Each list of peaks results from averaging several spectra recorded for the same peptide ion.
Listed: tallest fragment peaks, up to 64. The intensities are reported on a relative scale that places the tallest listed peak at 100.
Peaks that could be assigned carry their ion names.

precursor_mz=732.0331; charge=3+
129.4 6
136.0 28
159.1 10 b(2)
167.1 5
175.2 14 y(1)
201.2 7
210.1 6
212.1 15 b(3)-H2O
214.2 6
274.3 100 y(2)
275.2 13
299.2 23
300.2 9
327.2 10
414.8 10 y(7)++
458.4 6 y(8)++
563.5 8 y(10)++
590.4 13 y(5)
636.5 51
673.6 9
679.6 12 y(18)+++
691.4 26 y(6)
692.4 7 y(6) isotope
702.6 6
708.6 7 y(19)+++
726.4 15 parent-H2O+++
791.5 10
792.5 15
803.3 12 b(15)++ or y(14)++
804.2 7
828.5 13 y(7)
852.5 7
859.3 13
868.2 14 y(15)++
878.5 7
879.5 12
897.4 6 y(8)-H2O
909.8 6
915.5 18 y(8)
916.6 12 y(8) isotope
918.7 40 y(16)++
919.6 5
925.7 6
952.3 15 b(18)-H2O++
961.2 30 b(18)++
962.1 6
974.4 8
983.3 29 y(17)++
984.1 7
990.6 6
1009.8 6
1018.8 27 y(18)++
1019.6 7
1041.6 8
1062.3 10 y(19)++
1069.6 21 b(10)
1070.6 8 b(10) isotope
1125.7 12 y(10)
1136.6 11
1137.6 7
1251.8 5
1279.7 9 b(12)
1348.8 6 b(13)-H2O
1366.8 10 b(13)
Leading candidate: ASAETENRPLPLSHTSNDVR
Match confidence: 99%
Mods: none; Elemental formula: C90H148N30O34; Theoretical neutral mass: 2193.0774 Da

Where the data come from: This one is from Zea mays. Fragmented using HCD. Expect fragment mass errors of up to 0.5 m/z.